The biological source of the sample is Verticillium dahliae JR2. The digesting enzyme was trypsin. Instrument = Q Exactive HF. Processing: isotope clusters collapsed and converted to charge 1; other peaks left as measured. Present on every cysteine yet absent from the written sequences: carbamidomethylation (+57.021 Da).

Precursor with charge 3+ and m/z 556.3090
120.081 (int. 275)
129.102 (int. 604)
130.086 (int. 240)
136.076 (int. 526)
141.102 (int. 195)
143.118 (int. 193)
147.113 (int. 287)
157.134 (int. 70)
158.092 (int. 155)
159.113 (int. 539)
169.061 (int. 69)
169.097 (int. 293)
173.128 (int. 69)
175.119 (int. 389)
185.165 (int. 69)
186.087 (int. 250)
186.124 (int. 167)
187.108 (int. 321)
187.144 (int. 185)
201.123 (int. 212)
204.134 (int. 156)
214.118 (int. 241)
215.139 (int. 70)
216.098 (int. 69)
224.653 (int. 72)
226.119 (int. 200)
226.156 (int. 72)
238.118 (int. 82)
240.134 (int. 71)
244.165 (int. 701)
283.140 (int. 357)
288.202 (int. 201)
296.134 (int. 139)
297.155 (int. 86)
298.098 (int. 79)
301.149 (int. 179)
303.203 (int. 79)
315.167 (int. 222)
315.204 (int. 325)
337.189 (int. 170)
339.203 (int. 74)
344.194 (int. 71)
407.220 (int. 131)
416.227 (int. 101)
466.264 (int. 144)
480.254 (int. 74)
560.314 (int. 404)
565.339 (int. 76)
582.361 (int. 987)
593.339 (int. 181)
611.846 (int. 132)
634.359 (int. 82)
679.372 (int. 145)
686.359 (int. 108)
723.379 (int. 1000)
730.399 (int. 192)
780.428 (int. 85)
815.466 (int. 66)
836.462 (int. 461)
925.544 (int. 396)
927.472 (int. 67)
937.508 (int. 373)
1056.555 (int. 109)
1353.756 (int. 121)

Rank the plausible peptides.
TGHALLHTLYGQSLR (confidence 0.90)

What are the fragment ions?
136.076: Y immonium | 158.092: y1-NH3 | 175.119: y1 | 288.202: y2 | 296.134: b3 | 407.220: b8-H2O²⁺ | 416.227: b8²⁺ | 480.254: b5 | 560.314: y5 | 593.339: b6 | 723.379: y6 | 730.399: b7 | 836.462: y7 | 937.508: y8 | 1056.555: y9-H2O | 1353.756: y12-H2O